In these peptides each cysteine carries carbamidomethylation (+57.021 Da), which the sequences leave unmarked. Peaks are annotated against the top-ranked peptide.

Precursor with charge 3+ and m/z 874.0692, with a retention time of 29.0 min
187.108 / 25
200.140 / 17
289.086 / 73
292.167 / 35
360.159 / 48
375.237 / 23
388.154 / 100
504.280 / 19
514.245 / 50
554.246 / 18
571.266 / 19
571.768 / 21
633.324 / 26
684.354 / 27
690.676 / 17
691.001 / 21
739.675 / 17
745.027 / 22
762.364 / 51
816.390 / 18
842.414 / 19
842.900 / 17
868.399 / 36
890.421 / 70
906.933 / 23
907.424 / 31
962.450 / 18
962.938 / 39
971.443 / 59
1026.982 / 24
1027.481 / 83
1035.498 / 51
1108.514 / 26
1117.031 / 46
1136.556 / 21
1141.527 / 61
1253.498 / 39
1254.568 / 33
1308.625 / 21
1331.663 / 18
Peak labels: b2 (289.086), int. YK (292.167), a3 (360.159), y3 (375.237), b3 (388.154), y4 (504.280), y8++ (514.245), y9++ (571.266), y9++ isotope (571.768), y5 (633.324), y11++ (684.354), y6 (762.364), y20+++ (816.390), y14++ (842.414), parent-NH3+++ (868.399), y7 (890.421), y15++ (906.933), y16-H2O++ (962.450), y16-NH3++ (962.938), y16++ (971.443), y17-NH3++ (1026.982), y8 (1027.481), y17++ (1035.498), y18-NH3++ (1108.514), y18++ (1117.031), y9 (1141.527), b10 (1253.498)
Candidate: (ac)-MDVYKEENSDLLNHQEEEISR (prob. 0.99)
Modifications: acetylation on the N-terminus
Monoisotopic mass: 2619.1759 Da
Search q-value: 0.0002
Observed mass: 2619.186 Da

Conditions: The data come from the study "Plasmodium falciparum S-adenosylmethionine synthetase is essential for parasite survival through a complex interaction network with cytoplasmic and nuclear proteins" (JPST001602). Sample conditions: organism: Plasmodium falciparum; strain: NF54; extract: streptavidin pull-down of biotinylated proteins; method: nanoLC-MS/MS Orbitrap Exploris 480 DDA positive mode. The sample was digested using trypsin. Fragmented by HCD.